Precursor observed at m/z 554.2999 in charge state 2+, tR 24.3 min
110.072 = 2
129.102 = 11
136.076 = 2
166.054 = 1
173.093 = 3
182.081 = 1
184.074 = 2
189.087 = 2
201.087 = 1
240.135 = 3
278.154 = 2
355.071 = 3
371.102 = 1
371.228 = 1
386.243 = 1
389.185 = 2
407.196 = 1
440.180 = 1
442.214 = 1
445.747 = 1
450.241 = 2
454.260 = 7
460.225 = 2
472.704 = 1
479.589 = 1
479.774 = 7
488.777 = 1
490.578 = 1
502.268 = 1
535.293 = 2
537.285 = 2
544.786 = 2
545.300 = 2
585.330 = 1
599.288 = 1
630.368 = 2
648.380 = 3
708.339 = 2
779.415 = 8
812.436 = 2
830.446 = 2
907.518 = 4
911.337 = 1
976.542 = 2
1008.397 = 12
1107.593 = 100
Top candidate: AEKMLKEKM, 0.99
Chemical formula: C47H86N12O14S2
Calculated mass: 1106.5828 Da
Error: +2.2 ppm
Share of listed intensity explained: 72%
Bond coverage: 7 of 8
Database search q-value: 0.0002
Species: Homo sapiens
Residues whose order the peaks leave open: A1-E2
Annotated peaks:
parent: 1107.593
y6: 779.415
y7++: 454.260
b8++: 479.774
y7: 907.518
y5: 648.380
a2: 173.093
b4: 460.225
y4: 535.293
b7: 830.446
y5-H2O: 630.368
parent-H2O++: 545.300
b7-H2O: 812.436
y2: 278.154
y3-H2O: 389.185
b4-H2O: 442.214
y7-NH3++: 445.747
int EKML: 502.268
b2: 201.087
int LKE: 371.228
y3: 407.196
int KEK: 386.243

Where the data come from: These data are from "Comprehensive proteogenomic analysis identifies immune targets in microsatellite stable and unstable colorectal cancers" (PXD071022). Sample from Homo sapiens. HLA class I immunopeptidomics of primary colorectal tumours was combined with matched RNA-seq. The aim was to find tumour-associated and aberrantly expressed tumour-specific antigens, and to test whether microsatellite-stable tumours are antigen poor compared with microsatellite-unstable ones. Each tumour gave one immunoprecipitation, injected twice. Recorded for this sample: material: primary tumor tissue (large intestine); clinical group: colorectal adenocarcinoma; extract: HLA class I peptides (W6/32 immunoprecipitation). No protease was added before measurement. Instrument | Orbitrap Ascend.